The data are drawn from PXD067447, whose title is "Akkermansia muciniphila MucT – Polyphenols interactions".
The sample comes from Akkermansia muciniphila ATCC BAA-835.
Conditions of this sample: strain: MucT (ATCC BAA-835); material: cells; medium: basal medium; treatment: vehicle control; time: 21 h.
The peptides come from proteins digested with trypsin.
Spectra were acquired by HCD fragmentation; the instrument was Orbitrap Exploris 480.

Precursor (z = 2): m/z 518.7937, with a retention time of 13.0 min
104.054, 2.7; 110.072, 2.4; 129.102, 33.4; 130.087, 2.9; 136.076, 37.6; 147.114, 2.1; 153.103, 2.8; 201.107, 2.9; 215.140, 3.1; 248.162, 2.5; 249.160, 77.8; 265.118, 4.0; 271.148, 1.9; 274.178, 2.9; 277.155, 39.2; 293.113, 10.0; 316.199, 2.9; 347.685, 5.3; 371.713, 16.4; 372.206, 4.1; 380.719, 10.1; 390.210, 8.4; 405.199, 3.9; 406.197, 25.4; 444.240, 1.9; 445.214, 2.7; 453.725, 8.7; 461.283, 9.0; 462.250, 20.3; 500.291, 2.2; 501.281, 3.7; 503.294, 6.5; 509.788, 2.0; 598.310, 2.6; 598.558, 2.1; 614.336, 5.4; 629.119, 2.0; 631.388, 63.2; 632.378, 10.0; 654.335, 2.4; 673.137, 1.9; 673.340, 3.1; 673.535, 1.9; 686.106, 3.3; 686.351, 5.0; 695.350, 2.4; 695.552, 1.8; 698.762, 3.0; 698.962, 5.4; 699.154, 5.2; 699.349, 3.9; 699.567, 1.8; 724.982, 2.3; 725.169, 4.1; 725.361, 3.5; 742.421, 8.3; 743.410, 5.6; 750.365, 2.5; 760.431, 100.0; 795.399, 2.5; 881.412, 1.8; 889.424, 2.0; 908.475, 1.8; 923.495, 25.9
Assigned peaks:
y(1)+ +K 147.11
y(4)+ +GTR 461.28
y(6)+ +LG 631.39
y(6)++ 316.20
y(7)+ +E 760.43
y(7)++ 380.72
y(8)+ +Y 923.50
y(8)++ 462.25
b(2)+ +LY 277.16
b(3)+ +E 406.20
y(1)-H2O+ 129.10
y(1)-NH3+ 130.09
y(5)-H2O+ 500.29
y(7)-H2O+ 742.42
y(7)-NH3+ 743.41
y(7)-H2O++ 371.71
y(7)-NH3++ 372.21
a(2)+ 249.16
precursor-H2O++ 509.79
YE-CO internal 265.12
YE internal 293.11
imm Y 136.08
Top hit: LYELGGTRK (confidence 99%)
Calculated monoisotopic mass: 1035.5713 Da
Precursor mass error: +1.5 ppm
Share of listed intensity explained: 77%
Backbone bonds with an ion: 5 of 8
Source protein: NADH-quinone oxidoreductase subunit I (nuoI, B2ULY5)
Protein's organism: Akkermansia muciniphila
Measured neutral mass: 1035.573 Da
Stretches of unproven order: L4-G5, G6-R8